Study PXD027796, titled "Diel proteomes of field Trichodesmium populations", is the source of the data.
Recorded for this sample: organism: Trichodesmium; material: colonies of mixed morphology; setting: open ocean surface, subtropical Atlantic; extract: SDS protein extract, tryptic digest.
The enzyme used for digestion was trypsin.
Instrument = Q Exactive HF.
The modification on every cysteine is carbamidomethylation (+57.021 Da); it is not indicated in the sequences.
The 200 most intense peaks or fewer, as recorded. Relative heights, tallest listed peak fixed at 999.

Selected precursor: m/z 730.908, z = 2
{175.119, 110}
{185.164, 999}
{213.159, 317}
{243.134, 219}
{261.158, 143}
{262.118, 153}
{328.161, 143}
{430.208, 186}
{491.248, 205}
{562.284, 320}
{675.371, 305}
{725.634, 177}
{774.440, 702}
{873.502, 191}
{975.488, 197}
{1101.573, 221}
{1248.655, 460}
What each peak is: 185.164 a2; 213.159 b2; 261.158 y2; 262.118 internal FN; 328.161 internal NNV; 491.248 y4; 562.284 y5; 675.371 y6; 774.440 y7; 873.502 y8; 1101.573 y10; 1248.655 y11
Match: VIFNNVVLAETNK (secure)
Elemental formula: C66H109N17O20; Theoretical neutral mass: 1459.8035 Da; Explained intensity: 82%; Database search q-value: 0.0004